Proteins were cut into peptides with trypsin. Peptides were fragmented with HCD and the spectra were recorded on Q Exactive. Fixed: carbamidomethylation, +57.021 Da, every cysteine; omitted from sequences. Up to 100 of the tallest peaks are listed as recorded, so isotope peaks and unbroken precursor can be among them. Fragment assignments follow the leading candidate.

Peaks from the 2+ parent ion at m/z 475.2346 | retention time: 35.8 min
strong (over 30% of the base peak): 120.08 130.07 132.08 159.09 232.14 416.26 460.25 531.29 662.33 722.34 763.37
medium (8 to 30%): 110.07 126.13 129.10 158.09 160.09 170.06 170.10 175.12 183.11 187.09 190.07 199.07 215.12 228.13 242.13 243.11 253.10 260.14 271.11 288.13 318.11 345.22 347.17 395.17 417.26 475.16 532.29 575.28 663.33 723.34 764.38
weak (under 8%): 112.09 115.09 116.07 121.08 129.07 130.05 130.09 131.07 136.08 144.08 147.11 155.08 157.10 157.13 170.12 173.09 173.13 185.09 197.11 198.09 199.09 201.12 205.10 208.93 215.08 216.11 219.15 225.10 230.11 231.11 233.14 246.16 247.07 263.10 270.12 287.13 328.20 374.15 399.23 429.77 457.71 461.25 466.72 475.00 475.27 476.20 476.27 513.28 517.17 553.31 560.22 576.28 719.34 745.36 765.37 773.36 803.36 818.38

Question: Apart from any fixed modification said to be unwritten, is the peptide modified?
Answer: No, none.

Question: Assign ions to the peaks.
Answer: [(175.12, "y1 +R"), (232.14, "y2 +G"), (345.22, "y3 +L"), (416.26, "y4 +A"), (531.29, "y5 +D"), (662.33, "y6 +M"), (763.37, "y7 +T"), (288.13, "b2 +WT"), (158.09, "y1-NH3"), (215.12, "y2-NH3"), (328.20, "y3-NH3"), (399.23, "y4-NH3"), (513.28, "y5-H2O"), (745.36, "y7-H2O"), (270.12, "b2-H2O"), (260.14, "a2"), (466.72, "precursor-NH3++"), (247.07, "int MD"), (318.11, "int MDA"), (112.09, "Imm-R-NH3"), (159.09, "Imm-W"), (160.09, "Imm-W iso1"), (233.14, "y2 iso1"), (417.26, "y4 iso1"), (532.29, "y5 iso1"), (663.33, "y6 iso1"), (764.38, "y7 iso1")]

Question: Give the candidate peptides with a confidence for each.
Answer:
* WTMDALGR 99%

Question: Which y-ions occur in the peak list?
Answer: y1, y2, y3, y4, y5, y6 and y7.

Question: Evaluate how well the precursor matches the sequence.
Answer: The expected m/z is 475.2316, making the error +6.2 ppm.

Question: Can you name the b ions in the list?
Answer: b2.

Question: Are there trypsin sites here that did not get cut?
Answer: None were missed.